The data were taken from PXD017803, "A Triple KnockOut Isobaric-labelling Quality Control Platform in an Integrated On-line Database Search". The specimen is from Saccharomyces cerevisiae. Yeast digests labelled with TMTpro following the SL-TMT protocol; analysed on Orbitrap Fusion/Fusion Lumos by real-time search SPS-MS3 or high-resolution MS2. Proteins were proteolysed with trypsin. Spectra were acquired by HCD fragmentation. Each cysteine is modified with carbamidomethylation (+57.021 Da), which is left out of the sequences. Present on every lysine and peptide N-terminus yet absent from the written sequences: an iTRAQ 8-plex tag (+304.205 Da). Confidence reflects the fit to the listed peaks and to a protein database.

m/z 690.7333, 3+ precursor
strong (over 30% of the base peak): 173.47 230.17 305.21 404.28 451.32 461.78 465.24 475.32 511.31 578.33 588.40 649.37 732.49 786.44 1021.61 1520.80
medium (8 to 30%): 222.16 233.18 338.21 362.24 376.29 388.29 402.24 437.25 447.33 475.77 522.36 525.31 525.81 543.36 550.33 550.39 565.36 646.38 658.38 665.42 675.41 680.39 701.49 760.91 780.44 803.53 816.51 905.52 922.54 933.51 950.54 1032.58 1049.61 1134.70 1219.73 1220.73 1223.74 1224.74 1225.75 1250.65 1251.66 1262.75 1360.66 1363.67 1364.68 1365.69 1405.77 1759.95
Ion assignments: 305.21 tag ion; 338.21 b3²⁺; 376.29 a1; 402.24 b4²⁺; 404.28 b1; 451.32 y1; 475.77 b5²⁺; 525.31 b6²⁺; 525.81 b6²⁺+i; 543.36 b2-NH3; 550.39 y2; 658.38 b3-NH3; 665.42 y3; 675.41 b3; 760.91 b10²⁺; 780.44 y4; 786.44 b4-NH3; 922.54 a5; 933.51 b5-NH3; 950.54 b5; 1021.61 a6; 1032.58 b6-NH3; 1049.61 b6; 1405.77 b9; 1520.80 b10
Ranking: {"VRDQFVLQDDVK": 0.99}
Calculated monoisotopic mass: 2069.1731 Da | Error: +2.4 ppm | Share of listed intensity explained: 42% | Bonds covered: 9 of 11 | Organism: Saccharomyces cerevisiae | Precursor neutral mass: 2069.178 Da | Order taken from the database: R2-D3, L7-Q8